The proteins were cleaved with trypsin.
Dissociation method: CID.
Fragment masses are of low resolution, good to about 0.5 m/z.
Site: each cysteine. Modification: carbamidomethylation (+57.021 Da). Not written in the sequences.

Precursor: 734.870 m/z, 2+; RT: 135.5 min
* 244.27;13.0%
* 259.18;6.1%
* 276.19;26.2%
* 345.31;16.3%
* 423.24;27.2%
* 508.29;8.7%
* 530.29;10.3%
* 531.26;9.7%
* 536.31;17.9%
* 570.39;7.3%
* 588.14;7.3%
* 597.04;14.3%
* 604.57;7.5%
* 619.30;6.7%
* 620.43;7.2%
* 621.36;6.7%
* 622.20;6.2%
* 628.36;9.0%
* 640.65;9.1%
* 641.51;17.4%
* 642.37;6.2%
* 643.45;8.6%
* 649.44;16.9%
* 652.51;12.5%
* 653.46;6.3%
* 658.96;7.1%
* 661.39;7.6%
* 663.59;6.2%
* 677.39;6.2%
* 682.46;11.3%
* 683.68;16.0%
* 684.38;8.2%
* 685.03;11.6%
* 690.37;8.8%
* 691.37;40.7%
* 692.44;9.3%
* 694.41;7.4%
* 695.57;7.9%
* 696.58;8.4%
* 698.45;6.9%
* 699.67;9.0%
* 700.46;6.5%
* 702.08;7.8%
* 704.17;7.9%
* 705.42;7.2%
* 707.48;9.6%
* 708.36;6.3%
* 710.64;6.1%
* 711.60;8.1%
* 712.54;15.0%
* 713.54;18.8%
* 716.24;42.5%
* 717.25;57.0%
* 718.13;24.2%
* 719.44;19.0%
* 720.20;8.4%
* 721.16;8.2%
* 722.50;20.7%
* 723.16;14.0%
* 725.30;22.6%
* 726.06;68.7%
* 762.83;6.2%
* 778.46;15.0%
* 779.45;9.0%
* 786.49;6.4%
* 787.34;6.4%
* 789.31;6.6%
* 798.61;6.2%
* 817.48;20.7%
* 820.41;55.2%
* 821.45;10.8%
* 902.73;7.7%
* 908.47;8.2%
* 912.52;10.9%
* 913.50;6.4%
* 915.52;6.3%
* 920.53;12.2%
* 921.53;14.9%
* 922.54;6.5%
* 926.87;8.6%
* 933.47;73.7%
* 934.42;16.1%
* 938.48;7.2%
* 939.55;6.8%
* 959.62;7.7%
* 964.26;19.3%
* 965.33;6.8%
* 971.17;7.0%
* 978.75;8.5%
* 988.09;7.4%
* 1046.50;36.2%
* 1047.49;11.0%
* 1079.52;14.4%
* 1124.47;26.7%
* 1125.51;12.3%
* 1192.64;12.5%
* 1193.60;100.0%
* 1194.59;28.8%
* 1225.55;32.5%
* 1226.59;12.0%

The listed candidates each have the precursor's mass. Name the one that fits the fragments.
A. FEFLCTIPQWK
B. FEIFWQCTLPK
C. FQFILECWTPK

C

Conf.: secure, 99%
Marked peaks:
y2	244.27
b2-NH3	259.18
b2	276.19
y3	345.31
b3	423.24
a4	508.29
b4	536.31
b5	649.44
y10^2	661.39
y5	691.37
y5+i	692.44
parent-H2O^2	726.06
b6	778.46
b6+i	779.45
y6	820.41
y6+i	821.45
y7-H2O	915.52
b7-H2O	920.53
b7-NH3	921.53
b7-NH3+i	922.54
y7	933.47
y7+i	934.42
b7	938.48
y8	1046.50
y8+i	1047.49
b8	1124.47
b8+i	1125.51
y9	1193.60
y9+i	1194.59
b9	1225.55
b9+i	1226.59